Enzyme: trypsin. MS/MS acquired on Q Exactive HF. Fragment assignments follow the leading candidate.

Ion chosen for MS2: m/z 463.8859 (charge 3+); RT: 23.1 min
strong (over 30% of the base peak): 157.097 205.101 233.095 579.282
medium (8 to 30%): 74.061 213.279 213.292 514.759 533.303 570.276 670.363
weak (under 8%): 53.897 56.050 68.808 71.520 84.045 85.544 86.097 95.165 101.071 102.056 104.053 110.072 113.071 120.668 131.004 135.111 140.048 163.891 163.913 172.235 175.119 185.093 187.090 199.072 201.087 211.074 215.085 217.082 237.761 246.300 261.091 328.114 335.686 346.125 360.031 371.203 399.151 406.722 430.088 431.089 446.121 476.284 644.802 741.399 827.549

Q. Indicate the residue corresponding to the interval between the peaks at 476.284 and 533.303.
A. Spacing 57.019 -> glycine (G), residue mass 57.021.

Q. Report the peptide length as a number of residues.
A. The peptide is 13 residues long.

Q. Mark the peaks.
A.
| m/z | ion |
|---|---|
| 175.12 | y1 |
| 476.28 | y4 |
| 533.30 | y5 |
| 670.36 | y6 |
| 335.69 | y6^2+ |
| 741.40 | y7 |
| 371.20 | y7^2+ |
| 406.72 | y8^2+ |
| 514.76 | y10^2+ |
| 579.28 | y11^2+ |
| 644.80 | y12^2+ |
| 233.10 | b2 |
| 570.28 | y11-H2O^2+ |
| 215.09 | b2-H2O |
| 74.06 | a1 |
| 205.10 | a2 |
| 199.07 | internal ES-H2O |
| 201.09 | internal EA |
| 217.08 | internal ES |
| 261.09 | internal ME |
| 328.11 | internal ESE-H2O |
| 346.13 | internal ESE |
| 84.05 | imm(E-H2O) |
| 102.06 | imm(E) |
| 104.05 | imm(M) |
| 110.07 | imm(H) |

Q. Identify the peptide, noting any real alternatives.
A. TMESEAAHGTVTR, near certain

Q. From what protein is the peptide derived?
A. Isocitrate dehydrogenase [NADP] (CNAG_03920, J9VP27), residues 341 to 353.

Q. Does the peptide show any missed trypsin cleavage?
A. None.